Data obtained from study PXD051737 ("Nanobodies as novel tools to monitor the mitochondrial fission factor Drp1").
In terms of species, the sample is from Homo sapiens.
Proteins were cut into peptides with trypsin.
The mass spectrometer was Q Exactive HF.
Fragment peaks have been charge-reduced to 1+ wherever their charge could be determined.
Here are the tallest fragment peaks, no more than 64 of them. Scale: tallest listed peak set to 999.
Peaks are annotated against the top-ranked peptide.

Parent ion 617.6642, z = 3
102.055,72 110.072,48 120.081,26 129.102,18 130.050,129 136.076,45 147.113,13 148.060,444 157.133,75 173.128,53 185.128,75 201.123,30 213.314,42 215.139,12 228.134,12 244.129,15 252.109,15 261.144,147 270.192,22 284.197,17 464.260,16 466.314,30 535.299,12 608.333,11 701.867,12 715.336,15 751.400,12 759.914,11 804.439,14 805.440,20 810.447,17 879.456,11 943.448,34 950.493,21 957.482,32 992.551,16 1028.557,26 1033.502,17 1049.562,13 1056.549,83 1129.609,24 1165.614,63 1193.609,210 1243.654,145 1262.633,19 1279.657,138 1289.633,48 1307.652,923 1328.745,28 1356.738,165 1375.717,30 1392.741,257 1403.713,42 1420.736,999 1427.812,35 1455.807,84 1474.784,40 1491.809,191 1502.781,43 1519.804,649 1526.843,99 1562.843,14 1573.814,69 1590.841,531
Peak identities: 148.060: y1 +E, 261.144: y2 +I, 270.192: b2 +RL, 466.314: b4 +PV, 810.447: b7 +TNE, 957.482: b8 +M(+15.99), 1056.549: b9 +V, 1193.609: b10 +H, 1307.652: b11 +N, 1420.736: b12 +L, 1519.804: b13 +V, 1590.841: b14 +A, 130.050: y1-H2O, 992.551: b9-CH4SO, 1129.609: b10-CH4SO, 1243.654: b11-CH4SO, 1289.633: b11-H2O, 1356.738: b12-CH4SO, 1403.713: b12-NH3, 701.867: b12-H2O^2, 1455.807: b13-CH4SO, 1502.781: b13-NH3, 751.400: b13-H2O^2, 1526.843: b14-CH4SO, 1573.814: b14-NH3, 1028.557: a9, 1165.614: a10, 1279.657: a11, 1392.741: a12, 1491.809: a13, 1562.843: a14, 157.133: int AI-CO, 173.128: int VT-CO, 185.128: int AI, 201.123: int VT, 228.134: int NL, 252.109: int HN, 284.197: int LVA, 464.260: int VHNL, 102.055: Imm-E, 110.072: Imm-H
Rank 1: RLPVTNEM(+15.99)VHNLVAIE
Estimated confidence: 99%
Mods: oxidation on M8
Monoisotopic mass: 1849.9720 Da
Explained intensity: 92%
Bond coverage: 11 of 15
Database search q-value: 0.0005
Taxon: Homo sapiens
Measured neutral mass: 1849.971 Da
Cleavage: one end was not made by the enzyme
Stretches of unproven order: R1-L2, P3-V4, T5-E7